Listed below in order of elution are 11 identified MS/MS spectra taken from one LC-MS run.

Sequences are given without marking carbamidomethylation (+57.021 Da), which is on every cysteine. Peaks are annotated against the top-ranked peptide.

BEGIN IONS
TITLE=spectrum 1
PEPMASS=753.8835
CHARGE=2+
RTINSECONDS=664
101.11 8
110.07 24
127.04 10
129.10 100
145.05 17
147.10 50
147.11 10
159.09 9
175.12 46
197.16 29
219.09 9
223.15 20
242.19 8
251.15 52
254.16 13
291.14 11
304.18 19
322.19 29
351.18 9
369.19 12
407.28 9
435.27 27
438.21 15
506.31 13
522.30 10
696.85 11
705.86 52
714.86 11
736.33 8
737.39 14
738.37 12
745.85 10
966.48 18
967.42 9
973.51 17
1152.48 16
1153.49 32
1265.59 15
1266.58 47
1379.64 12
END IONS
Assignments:
* 175.12 = y1 +R
* 1152.48 = y9
* 1265.59 = y10 +I
* 242.19 = b2 +KI
* 101.11 = a1
Potential peptides:
#1 KIIGEQQQEYDR (confidence 90%)
Precursor error: +3.3 ppm; Protein match: Meiosis-specific nuclear structural protein 1 (CHLRE_17g737100v5, A0A2K3CRG7); Location: 156-167

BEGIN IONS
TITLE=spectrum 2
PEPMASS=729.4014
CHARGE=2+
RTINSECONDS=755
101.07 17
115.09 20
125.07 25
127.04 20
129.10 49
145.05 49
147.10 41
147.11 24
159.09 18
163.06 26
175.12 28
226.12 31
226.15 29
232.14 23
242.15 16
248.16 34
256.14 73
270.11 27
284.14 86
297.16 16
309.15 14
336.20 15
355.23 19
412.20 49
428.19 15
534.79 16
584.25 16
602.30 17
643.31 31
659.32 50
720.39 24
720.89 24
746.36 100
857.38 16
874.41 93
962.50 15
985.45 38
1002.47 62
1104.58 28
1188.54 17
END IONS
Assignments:
* 147.11 = y1 +K
* 248.16 = y2 +T
* 962.50 = y10
* 1104.58 = y12 +AA
* 226.15 = b2 +KP
* 534.79 = b11++
* 129.10 = y1-H2O
* 336.20 = b3-H2O
* 720.39 = parent-H2O++
* 720.89 = parent-NH3++
* 101.07 = imm Q
Potential peptides:
#1 KPQAAVTTAEAAATK (confidence 90%)
Precursor error: -0.2 ppm; Protein match: Flagellar associated protein (CHLRE_12g497450v5, A0A2K3D3H6); Location: 9-23
Likely interfering peptide: GDPWQQSGGGQQGR (2+), giving y1 175.12, y2 232.14, b3 270.11, b5 584.25, y6 602.30, y7 659.32, y8 746.36, y9 874.41, y10 1002.47, y11 1188.54

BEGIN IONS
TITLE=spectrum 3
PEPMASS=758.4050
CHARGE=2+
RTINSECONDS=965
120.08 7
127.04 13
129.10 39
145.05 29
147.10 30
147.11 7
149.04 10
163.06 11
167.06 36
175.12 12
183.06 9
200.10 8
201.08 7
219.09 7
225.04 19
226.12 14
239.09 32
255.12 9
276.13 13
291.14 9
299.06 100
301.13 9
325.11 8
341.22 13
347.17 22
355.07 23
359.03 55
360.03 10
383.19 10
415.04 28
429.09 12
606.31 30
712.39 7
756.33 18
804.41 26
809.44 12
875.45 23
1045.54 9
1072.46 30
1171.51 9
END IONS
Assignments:
* 147.11 = y1 +K
* 606.31 = y6
* 804.41 = y8 +PT
* 875.45 = y9 +A
* 1045.54 = y11 +AV
* 712.39 = b7
* 809.44 = b8 +P
* 129.10 = y1-H2O
* 226.12 = b2-NH3
Potential peptides:
#1 KNLDAVAPTPSTSSK (confidence 90%)
Precursor error: +0.9 ppm; Protein match: Nuclear gene (Q39605); Location: 10-24

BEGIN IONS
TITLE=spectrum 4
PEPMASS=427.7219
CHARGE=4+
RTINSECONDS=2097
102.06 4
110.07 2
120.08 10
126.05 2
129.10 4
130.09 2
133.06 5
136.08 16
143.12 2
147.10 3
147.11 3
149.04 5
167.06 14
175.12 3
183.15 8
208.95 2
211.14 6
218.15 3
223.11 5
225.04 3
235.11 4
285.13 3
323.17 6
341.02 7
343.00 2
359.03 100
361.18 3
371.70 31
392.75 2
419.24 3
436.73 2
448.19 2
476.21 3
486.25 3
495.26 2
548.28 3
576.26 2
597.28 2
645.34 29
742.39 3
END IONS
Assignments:
* 147.11 = y1 +K
* 218.15 = y2 +A
* 495.26 = y4 +NY
* 486.25 = b8++
* 129.10 = y1-H2O
* 130.09 = y1-NH3
* 102.06 = imm E
* 110.07 = imm H
* 136.08 = imm Y
Potential peptides:
#1 KHKDEVAYLENYAK (confidence 90%)
Precursor error: -2.5 ppm; Protein match: 28 kDa inner dynein arm light chain, axonemal (IDA4, Q39604); Location: 215-228

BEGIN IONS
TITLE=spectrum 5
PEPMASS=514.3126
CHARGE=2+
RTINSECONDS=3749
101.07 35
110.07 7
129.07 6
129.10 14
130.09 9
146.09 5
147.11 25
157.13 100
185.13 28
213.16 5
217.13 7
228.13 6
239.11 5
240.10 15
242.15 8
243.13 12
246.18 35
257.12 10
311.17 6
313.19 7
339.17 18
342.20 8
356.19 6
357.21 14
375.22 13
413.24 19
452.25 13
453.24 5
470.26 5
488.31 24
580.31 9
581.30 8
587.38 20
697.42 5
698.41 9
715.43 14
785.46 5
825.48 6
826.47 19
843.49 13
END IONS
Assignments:
* 147.11 = y1 +K
* 246.18 = y2 +V
* 375.22 = y3 +E
* 488.31 = y4 +L
* 587.38 = y5 +V
* 715.43 = y6 +Q
* 843.49 = y7 +Q
* 185.13 = b2 +AL
* 313.19 = b3 +Q
* 129.10 = y1-H2O
* 130.09 = y1-NH3
* 357.21 = y3-H2O
* 698.41 = y6-NH3
* 825.48 = y7-H2O
* 826.47 = y7-NH3
* 413.24 = y7-H2O++
* 157.13 = a2
* 213.16 = internal VL
* 228.13 = internal QV
* 242.15 = internal LQ
* 243.13 = internal LE
* 257.12 = internal QQ
* 342.20 = internal VLE
* 356.19 = internal QQV
* 470.26 = internal QVLE
* 101.07 = imm Q
Potential peptides:
#1 ALQQVLEVK (confidence 99%)
Precursor error: +3.2 ppm; Protein match: Radial spoke protein 17 (RSP17, Q27YT8); Location: 795-803

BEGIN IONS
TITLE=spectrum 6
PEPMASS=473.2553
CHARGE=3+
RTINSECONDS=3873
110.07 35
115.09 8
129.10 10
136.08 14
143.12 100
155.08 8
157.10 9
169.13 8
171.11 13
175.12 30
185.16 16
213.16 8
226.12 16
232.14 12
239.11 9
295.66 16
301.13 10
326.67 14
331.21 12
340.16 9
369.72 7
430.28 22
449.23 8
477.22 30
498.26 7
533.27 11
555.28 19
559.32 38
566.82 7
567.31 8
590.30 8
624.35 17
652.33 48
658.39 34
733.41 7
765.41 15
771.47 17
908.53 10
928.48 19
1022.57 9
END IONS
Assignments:
* 175.12 = y1 +R
* 498.26 = y3 +WH
* 555.28 = y4 +G
* 652.33 = y5 +P
* 326.67 = y5++
* 765.41 = y6 +L
* 928.48 = y7 +Y
* 533.27 = y8++ +H
* 157.10 = b2 +VG
* 129.10 = a2
* 110.07 = imm H
* 136.08 = imm Y
Potential peptides:
#1 VGPVHYLPGWHR (confidence 99%)
Precursor error: +1.8 ppm
Likely interfering peptide: GIPQNHLVEVVGR (3+), giving b2 171.11, y2 232.14, y3 331.21, y4 430.28, y5 559.32, y6 658.39, y7 771.47, y8 908.53, y9 1022.57

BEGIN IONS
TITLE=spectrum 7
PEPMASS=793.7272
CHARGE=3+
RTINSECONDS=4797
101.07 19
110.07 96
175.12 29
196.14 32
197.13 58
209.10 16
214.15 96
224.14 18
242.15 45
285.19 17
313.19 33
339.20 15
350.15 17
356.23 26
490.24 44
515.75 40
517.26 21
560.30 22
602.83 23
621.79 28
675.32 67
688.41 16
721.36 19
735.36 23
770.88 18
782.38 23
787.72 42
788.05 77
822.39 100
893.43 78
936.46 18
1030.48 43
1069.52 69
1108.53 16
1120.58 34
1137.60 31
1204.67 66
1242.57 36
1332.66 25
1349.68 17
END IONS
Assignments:
* 175.12 = y1 +R
* 490.24 = y4 +PSM
* 675.32 = y6 +GQ
* 822.39 = y7 +F
* 893.43 = y8 +A
* 1030.48 = y9 +H
* 515.75 = y9++
* 1242.57 = y11 +PD
* 621.79 = y11++
* 1069.52 = y20++
* 242.15 = b2 +QL
* 1137.60 = b11
* 1349.68 = b13 +PD
* 224.14 = b2-H2O
* 936.46 = b9-NH3
* 1120.58 = b11-NH3
* 560.30 = b11-H2O++
* 1332.66 = b13-NH3
* 735.36 = b14-NH3++
* 770.88 = b15-NH3++
* 101.07 = a1
* 214.15 = a2
* 787.72 = parent-H2O+++
* 788.05 = parent-NH3+++
* 209.10 = internal HA
* 339.20 = internal PQL
* 350.15 = internal PDH
* 110.07 = imm H
Potential peptides:
#1 QLGTGDRPQLAPDHAFGQPSMR (confidence 90%)
Precursor error: +2.0 ppm; Protein match: EFHB C-terminal EF-hand domain-containing protein (CHLRE_18g749947v5, A0A2K3CNK8); Location: 247-268
Likely interfering peptide: AGLAAPLLVQHPDTGK (2+), giving b4 313.19, y5 517.26, y7 782.38, y11 1204.67

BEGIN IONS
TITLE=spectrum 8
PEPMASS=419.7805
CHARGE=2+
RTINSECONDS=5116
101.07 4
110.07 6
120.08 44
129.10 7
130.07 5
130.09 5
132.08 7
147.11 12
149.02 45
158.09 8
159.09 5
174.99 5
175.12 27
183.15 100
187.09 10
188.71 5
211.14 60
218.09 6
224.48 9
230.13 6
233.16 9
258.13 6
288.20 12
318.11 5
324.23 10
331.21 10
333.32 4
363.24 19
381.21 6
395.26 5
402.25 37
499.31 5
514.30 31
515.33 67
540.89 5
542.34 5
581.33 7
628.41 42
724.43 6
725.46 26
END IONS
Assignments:
* 175.12 = y1 +R
* 331.21 = y3 +VG
* 402.25 = y4 +A
* 515.33 = y5 +L
* 628.41 = y6 +L
* 363.24 = y7++ +P
* 211.14 = b2 +LP
* 324.23 = b3 +L
* 158.09 = y1-NH3
* 183.15 = a2
* 395.26 = internal PLLA
Potential peptides:
#1 LPLLAVGR (confidence 99%)
Precursor error: +3.4 ppm; Protein match: Dynein heavy chain (CHLRE_01g021950v5, A0A2K3E6A9); Location: 7325-7332

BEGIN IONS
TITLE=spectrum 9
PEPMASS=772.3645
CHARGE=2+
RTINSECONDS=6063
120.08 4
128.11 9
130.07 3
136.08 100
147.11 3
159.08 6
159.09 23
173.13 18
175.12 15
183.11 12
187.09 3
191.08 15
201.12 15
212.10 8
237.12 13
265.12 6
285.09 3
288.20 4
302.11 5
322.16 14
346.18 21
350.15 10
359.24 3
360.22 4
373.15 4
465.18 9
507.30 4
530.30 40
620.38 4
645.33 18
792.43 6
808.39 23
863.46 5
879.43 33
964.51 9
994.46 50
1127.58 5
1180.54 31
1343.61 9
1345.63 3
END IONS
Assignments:
* 175.12 = y1 +R
* 288.20 = y2 +I
* 359.24 = y3 +A
* 530.30 = y5 +GN
* 645.33 = y6 +D
* 808.39 = y7 +Y
* 879.43 = y8 +A
* 994.46 = y9 +D
* 1180.54 = y10 +W
* 1343.61 = y11 +Y
* 201.12 = b2 +VT
* 183.11 = b2-H2O
* 346.18 = b3-H2O
* 173.13 = a2
* 237.12 = internal TY-CO
* 265.12 = internal TY
* 302.11 = internal WD
* 322.16 = internal YW-CO
* 350.15 = internal YW
* 373.15 = internal WDA
* 465.18 = internal YWD
* 136.08 = imm Y
* 159.09 = imm W
Potential peptides:
#1 VTYWDAYDGNAIR (confidence 99%)
Precursor error: +2.7 ppm

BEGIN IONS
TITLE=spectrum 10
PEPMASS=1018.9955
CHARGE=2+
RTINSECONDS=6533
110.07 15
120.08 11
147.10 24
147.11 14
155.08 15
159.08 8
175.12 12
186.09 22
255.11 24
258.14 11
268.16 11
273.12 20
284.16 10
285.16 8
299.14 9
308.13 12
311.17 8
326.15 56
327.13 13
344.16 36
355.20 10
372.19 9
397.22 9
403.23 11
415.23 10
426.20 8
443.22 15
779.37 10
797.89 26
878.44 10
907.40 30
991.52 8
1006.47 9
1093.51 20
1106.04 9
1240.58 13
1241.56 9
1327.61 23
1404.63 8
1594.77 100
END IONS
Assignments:
* 175.12 = y1 +R
* 907.40 = y9
* 1006.47 = y10 +V
* 1093.51 = y11 +S
* 1240.58 = y12 +F
* 1327.61 = y13 +S
* 1594.77 = y16 +PGL
* 797.89 = y16++
* 186.09 = b2 +AN
* 273.12 = b3 +S
* 344.16 = b4 +A
* 443.22 = b5 +V
* 255.11 = b3-H2O
* 326.15 = b4-H2O
* 327.13 = b4-NH3
* 426.20 = b5-NH3
* 415.23 = a5
* 155.08 = internal PG
* 159.08 = internal SA
* 258.14 = internal SAV
* 268.16 = internal AVP
* 355.20 = internal SAVP
* 372.19 = internal NSAV
* 120.08 = imm F
Potential peptides:
#1 ANSAVPGLSFSVGSNQSMGAR (confidence 99%)
Precursor error: +0.9 ppm; Protein match: PPM-type phosphatase domain-containing protein (CHLRE_08g358616v5, A0A2K3DGC8); Location: 476-496

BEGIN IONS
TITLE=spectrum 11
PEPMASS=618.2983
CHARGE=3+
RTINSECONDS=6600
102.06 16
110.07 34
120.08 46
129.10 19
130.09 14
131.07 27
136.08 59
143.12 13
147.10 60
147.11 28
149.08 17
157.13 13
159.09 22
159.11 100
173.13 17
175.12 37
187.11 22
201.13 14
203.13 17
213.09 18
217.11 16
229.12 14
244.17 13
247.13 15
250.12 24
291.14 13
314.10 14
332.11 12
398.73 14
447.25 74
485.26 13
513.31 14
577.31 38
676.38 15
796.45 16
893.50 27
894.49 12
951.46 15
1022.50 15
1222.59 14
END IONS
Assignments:
* 175.12 = y1 +R
* 485.26 = y3 +FY
* 951.46 = y7
* 1022.50 = y8 +A
* 1222.59 = y10 +AE
* 187.11 = b2 +SV
* 159.11 = a2
* 314.10 = internal DSE-H2O
* 332.11 = internal DSE
* 102.06 = imm E
* 110.07 = imm H
* 120.08 = imm F
* 136.08 = imm Y
Potential peptides:
#1 SVDSELAEASELHFYR (confidence 90%)
Precursor error: +4.9 ppm

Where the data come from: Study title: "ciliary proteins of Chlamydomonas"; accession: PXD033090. Species of origin: Chlamydomonas reinhardtii. Conditions of this sample: strain: 21gr (CC-1690, mt+); genotype: wild type; material: cilia. The enzyme used for digestion was trypsin. Fragment spectra were generated by HCD and measured on Q Exactive HF.